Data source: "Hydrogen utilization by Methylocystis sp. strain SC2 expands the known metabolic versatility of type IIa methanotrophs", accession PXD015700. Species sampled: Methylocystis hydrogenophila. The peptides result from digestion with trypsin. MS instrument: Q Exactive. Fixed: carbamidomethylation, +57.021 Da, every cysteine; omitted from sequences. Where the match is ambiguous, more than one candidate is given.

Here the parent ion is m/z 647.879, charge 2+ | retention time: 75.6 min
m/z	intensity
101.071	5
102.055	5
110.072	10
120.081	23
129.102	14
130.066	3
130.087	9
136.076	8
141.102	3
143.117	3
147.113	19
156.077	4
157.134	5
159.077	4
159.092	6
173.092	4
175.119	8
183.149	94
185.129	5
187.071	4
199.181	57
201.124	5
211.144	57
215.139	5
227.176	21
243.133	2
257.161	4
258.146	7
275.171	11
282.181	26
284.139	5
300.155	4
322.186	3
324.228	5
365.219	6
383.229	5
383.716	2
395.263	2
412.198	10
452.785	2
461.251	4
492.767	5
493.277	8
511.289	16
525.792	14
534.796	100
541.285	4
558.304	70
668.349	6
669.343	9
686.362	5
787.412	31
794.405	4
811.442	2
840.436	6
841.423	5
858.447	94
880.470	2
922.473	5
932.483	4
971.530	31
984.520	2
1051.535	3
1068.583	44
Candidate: LLPLATQPWQK (99%)
Elemental formula: C62H99N15O15
Assigned peaks:
ion	m/z
imm(Q)	101.071
y1-H2O	129.102
y1-NH3	130.087
y1	147.113
internal LA-CO	157.134
imm(W)	159.092
internal AT	173.092
internal LP-CO	183.149
internal LA	185.129
a2	199.181
internal LP	211.144
b2	227.176
y2-H2O	257.161
y2-NH3	258.146
y2	275.171
internal PLA	282.181
internal PW	284.139
b3	324.228
internal PLAT	383.229
internal LPLA	395.263
internal QPW	412.198
y3	461.251
internal PLATQ	511.289
y9-H2O++	525.792
y9++	534.796
y4	558.304
y5	686.362
y6	787.412
y7-H2O	840.436
y7-NH3	841.423
y7	858.447
y8	971.530
y9	1068.583